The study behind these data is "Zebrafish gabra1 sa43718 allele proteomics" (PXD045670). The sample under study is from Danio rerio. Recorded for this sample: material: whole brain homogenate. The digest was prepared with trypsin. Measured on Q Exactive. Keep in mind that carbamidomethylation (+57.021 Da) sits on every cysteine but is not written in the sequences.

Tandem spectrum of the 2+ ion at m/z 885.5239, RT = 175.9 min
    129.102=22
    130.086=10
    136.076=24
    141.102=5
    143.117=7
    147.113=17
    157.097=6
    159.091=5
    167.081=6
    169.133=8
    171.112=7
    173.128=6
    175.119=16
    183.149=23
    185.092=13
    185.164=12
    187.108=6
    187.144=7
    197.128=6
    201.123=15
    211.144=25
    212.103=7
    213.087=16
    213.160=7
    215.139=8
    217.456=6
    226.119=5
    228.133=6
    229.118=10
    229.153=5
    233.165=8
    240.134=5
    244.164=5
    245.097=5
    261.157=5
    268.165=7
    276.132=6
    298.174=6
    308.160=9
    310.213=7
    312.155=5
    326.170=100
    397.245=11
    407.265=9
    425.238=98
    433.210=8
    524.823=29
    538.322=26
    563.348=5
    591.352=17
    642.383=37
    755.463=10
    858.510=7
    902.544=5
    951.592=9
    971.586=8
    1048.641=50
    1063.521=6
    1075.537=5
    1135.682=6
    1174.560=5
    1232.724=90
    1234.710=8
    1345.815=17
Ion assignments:
147.113  y1 +K
642.383  y6
755.463  y7 +L
951.592  y9 +PV
1048.641  y10 +P
524.823  y10++
1135.682  y11 +S
1232.724  y12 +P
1345.815  y13 +I
213.087  b2 +DP
326.170  b3 +I
425.238  b4 +V
538.322  b5 +I
129.102  y1-H2O
130.086  y1-NH3
308.160  b3-H2O
185.092  a2
298.174  a3
397.245  a4
143.117  int VA-CO
169.133  int PV-CO
171.112  int VA
183.149  int PI-CO
185.164  int IV-CO
197.128  int PV
201.123  int ID-CO
211.144  int PI
213.160  int IV
229.118  int ID
268.165  int PVA
310.213  int PIV
407.265  int PPVL
591.352  int PSPPVL
Likeliest peptide: DPIVIPSPPVLPVAIDK, probability 99%
Modified residues: none
Formula: C84H140N18O23
Monoisotopic mass: 1769.0339 Da
Matched intensity: 77%
Backbone bonds with an ion: 10 of 16
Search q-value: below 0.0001
Protein's organism: Danio rerio
Neutral mass: 1769.033 Da